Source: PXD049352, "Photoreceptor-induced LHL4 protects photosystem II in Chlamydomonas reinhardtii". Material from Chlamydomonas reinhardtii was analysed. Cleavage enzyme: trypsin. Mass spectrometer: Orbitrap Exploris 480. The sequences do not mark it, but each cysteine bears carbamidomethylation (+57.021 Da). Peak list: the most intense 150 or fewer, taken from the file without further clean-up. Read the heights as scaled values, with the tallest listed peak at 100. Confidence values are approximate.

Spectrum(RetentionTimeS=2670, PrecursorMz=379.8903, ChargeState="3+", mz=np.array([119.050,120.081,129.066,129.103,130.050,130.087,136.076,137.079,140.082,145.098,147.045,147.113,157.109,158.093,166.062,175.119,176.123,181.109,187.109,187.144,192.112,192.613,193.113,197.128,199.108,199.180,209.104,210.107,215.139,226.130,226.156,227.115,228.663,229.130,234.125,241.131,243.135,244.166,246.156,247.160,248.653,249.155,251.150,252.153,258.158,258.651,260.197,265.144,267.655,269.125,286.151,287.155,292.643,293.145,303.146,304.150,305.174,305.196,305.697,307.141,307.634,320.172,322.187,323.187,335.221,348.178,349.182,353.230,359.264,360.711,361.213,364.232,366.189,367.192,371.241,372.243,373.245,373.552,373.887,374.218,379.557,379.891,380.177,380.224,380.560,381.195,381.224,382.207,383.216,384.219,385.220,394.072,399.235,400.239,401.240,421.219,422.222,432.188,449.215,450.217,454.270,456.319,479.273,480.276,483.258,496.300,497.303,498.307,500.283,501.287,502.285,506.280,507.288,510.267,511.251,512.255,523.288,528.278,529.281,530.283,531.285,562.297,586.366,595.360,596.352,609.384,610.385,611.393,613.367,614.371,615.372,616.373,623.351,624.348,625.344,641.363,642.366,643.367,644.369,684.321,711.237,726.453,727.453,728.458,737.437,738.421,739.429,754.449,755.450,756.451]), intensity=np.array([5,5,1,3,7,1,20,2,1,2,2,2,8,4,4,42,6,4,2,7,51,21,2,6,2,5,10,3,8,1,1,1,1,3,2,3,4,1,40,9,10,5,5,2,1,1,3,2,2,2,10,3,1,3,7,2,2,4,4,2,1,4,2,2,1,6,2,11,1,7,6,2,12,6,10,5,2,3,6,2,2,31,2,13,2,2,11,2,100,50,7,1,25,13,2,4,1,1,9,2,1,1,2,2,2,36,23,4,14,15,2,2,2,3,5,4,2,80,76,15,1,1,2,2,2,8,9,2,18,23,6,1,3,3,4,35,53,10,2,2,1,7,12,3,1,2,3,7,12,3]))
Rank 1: [Acetyl]-STVRRLHAR
Confidence: 85%
PTMs: acetylation on the N-terminus | Error: -3.2 ppm | Bond coverage: 5 of 8 | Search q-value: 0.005 | Protein's organism: Chlamydomonas reinhardtii | Precursor neutral mass: 1136.649 Da
Marked peaks:
383.22: y3+
642.37: b5+
192.11: y3++
384.22: y3+ 13C
175.12: y1+
246.16: y2+
496.30: y4+
379.89: p+++
614.37: a5+
497.30: y4+ 13C
192.61: y3++ 13C
380.22: p+++ 13C
366.19: y3-NH3+
755.45: b6+
248.65: y4++
643.37: b5+ 13C
209.10: internal HA
247.16: y2+ 13C
157.11: y1-H2O+
385.22: y3+ 13C2
130.05: b1+
176.12: y1+ 13C
615.37: a5+ 13C
367.19: y3-NH3+ 13C
373.89: p-H2O+++
249.16: y4++ 13C
251.15: internal LH
158.09: y1-NH3+
498.31: y4+ 13C2
181.11: internal HA-CO
625.34: b5-NH3+
210.11: internal HA 13C
229.13: y2-NH3+
756.45: b6+ 13C
738.42: b6-NH3+
479.27: y4-NH3+
322.19: internal LHA
252.15: internal LH 13C
380.56: p+++ 13C2
193.11: y3++ 13C2
644.37: b5+ 13C2
616.37: a5+ 13C2
737.44: b6-H2O+